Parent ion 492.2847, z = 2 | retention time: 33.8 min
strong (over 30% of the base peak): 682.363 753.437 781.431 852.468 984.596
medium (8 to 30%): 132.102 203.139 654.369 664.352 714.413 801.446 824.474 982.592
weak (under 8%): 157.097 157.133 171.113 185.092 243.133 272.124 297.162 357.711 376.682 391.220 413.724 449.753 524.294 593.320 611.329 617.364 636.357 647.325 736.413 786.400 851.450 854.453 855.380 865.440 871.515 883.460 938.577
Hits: {"RPNGVSAVAL": "almost certain, 99%"}
Modified residues: none; Monoisotopic mass: 982.5560 Da; Precursor mass error: -1.1 ppm; Backbone bonds with an ion: 5 of 9; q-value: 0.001; Protein match: Splicing factor C9orf78 (C9orf78, Q9NZ63); Taxon: Homo sapiens; Observed mass: 982.555 Da; Order not fixed by the main ion series: R1-V5
Ion assignments:
b8 781.431
b7 682.363
a8 753.437
b9 852.468
y2 203.139
y1 132.102
a9 824.474
b7-H2O 664.352
a7 654.369
b6 611.329
b6-H2O 593.320
int GV 157.097
b8++ 391.220
int AV 171.113
b6-H2O++ 297.162
b5 524.294
Further peaks fit a co-eluting peptide: SPSPERSLL [z=2] - b2 185.092, b3 272.124, y5 617.364, y6 714.413, y7 801.446

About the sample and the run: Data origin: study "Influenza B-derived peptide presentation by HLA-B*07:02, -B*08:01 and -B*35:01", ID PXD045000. Species: Homo sapiens. The samples were not digested with a protease. Source instrument: Q Exactive.